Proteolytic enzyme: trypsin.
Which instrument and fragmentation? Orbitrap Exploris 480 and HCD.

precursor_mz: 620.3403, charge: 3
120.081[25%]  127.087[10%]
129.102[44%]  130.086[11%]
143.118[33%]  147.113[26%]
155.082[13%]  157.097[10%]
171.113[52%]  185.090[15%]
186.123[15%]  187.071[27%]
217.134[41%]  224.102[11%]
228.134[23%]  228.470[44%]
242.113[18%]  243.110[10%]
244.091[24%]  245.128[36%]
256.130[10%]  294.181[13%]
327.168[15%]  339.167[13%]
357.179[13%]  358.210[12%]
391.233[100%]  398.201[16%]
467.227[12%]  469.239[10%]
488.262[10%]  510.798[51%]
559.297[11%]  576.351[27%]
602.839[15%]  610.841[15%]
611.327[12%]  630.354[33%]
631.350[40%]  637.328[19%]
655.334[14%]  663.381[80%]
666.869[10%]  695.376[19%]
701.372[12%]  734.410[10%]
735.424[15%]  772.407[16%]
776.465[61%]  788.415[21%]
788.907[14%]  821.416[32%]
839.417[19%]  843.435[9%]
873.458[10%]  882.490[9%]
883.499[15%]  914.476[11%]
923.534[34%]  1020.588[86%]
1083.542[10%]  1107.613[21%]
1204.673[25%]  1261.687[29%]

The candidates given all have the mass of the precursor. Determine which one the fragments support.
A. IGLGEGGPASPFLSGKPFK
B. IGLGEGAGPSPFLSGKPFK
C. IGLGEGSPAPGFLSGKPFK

The answer is B, IGLGEGAGPSPFLSGKPFK.

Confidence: 0.99
Ion assignments:
* 120.081 = imm F
* 127.087 = internal GP-28
* 129.102 = y1-18
* 130.086 = y1-17
* 143.118 = a2
* 147.113 = y1
* 155.082 = internal GP
* 157.097 = internal PS-28
* 171.113 = b2
* 185.090 = internal PS
* 186.123 = internal GK
* 187.071 = internal GE
* 217.134 = internal PF-28
* 224.102 = internal GPS-18
* 228.134 = internal GLG
* 242.113 = internal GPS
* 244.091 = internal GEG
* 245.128 = internal PF
* 294.181 = y2
* 339.167 = internal GPSP
* 357.179 = internal GLGE
* 358.210 = internal PFL
* 391.233 = y3
* 510.798 = y9^2+
* 576.351 = y5
* 602.839 = y11^2+
* 631.350 = y12^2+
* 637.328 = b8-18
* 655.334 = b8
* 663.381 = y6
* 666.869 = y13^2+
* 695.376 = y14^2+
* 776.465 = y7
* 788.415 = y16^2+
* 821.416 = b10-18
* 839.417 = b10
* 873.458 = y18^2+
* 923.534 = y8
* 1020.588 = y9
* 1083.542 = b12
* 1107.613 = y10
* 1204.673 = y11
* 1261.687 = y12